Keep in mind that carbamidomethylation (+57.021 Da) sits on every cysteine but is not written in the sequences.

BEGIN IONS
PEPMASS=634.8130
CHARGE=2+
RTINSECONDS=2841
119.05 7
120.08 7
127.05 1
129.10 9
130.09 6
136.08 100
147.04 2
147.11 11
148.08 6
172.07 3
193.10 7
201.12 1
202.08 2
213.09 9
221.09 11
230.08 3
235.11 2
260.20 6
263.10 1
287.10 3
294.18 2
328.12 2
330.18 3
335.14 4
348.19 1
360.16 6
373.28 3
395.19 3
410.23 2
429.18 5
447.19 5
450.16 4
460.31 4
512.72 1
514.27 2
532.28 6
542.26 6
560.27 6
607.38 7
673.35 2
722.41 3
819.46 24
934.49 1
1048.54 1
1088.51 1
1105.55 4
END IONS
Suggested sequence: YGNDPDFSLIK (99%)
Elemental formula: C58H85N13O19; Calculated mass: 1267.6085 Da; Explained intensity: 86%; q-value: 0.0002; Protein: Outer membrane efflux protein (TPE_0412, S5ZY33); Location: 35-45; Precursor neutral mass: 1267.611 Da; Residues the ladder does not order: none
Annotation:
mz,ion
147.11,y1
260.20,y2
373.28,y3
460.31,y4
607.38,y5
722.41,y6
819.46,y7
410.23,y7(2+)
934.49,y8
1048.54,y9
1105.55,y10
221.09,b2
335.14,b3
450.16,b4
129.10,y1-H2O
130.09,y1-NH3
193.10,a2
172.07,int. GN
201.12,int. SL
202.08,int. ND-CO
213.09,int. DP
230.08,int. ND
235.11,int. FS
263.10,int. DF
287.10,int. GND
328.12,int. DPD
330.18,int. FSL-H2O
348.19,int. FSL
360.16,int. PDF
447.19,int. PDFS
560.27,int. PDFSL
673.35,int. PDFSLI
120.08,immonium F
136.08,immonium Y

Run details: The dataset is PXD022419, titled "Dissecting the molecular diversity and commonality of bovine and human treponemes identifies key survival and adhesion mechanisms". Recorded for this sample: organism: Treponema pedis; material: cell pellet. Cleaved with trypsin. Instrument for these spectra: Q Exactive.